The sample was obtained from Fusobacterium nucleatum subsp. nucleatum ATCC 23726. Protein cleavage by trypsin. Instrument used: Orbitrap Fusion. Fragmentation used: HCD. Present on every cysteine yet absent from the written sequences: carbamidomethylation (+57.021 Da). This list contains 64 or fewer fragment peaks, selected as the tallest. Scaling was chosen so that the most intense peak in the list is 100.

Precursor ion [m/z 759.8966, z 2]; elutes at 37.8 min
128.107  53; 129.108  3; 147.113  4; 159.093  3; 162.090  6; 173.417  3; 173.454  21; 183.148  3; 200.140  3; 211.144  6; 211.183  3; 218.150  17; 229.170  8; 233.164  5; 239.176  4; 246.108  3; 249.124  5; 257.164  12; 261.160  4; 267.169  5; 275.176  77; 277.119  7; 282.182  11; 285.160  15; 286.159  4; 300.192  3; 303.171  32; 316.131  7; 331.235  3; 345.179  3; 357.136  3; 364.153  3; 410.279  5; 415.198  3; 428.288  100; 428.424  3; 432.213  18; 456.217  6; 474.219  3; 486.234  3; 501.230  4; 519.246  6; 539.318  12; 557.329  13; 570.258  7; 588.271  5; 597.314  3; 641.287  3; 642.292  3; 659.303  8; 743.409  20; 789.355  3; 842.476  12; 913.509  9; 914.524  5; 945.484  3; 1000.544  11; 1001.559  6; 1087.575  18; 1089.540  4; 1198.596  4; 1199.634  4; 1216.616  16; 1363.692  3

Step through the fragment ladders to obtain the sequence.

Charge 2+ and m/z 759.8966 put the neutral mass of the precursor at 1517.779 Da.

Beginning at water plus a proton (19.018), read the y ions from the C-terminus:
y1 147.113: +128.095 = K
y2 218.150: +71.037 = A
y3 331.235: +113.085 = L/I
y4 428.288: +97.053 = P
y5 557.329: +129.041 = E
y6 743.409: +186.080 = W
y7 842.476: +99.067 = V
y8 913.509: +71.033 = A
y9 1000.544: +87.035 = S
y10 1087.575: +87.031 = S
y11 1216.616: +129.041 = E
y12 1363.692: +147.076 = F
Gap from the last y ion to MH+: 155.09 = L/I with the terminal +42.01

The b-ion series, read from the N-terminus, with a start of 1.007 (one proton):
b ion 303.171: +302.164 = an unassigned stretch
b ion 432.213: +129.042 = E
b ion 519.246: +87.033 = S

Record: peptide (+42.01)-LFESSAVWEPLAK, matched; mass 1517.777 Da, calculated. The mass differences alone cannot distinguish L from I.

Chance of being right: 90%
Marked peaks: 147.113 (y(1)) | 218.150 (y(2)) | 331.235 (y(3)) | 428.288 (y(4)) | 557.329 (y(5)) | 743.409 (y(6)) | 842.476 (y(7)) | 913.509 (y(8)) | 1000.544 (y(9)) | 1087.575 (y(10)) | 1216.616 (y(11)) | 1363.692 (y(12)) | 303.171 (b(2)) | 432.213 (b(3)) | 519.246 (b(4)) | 200.140 (y(2)-H2O) | 410.279 (y(4)-H2O) | 539.318 (y(5)-H2O) | 1198.596 (y(11)-H2O) | 285.160 (b(2)-H2O) | 501.230 (b(4)-H2O) | 588.271 (b(5)-H2O) | 659.303 (b(6)-H2O) | 128.107 (a(1)) | 275.176 (a(2)) | 183.148 (int(PL-CO)) | 211.144 (int(PL)) | 246.108 (int(SSA)) | 249.124 (int(FE-CO)) | 277.119 (int(FE)) | 282.182 (int(PLA)) | 316.131 (int(WE)) | 345.179 (int(SSAV)) | 364.153 (int(FES)) | 415.198 (int(VWE)) | 486.234 (int(AVWE)) | 159.093 (W immonium) | 129.108 (a(1) iso1)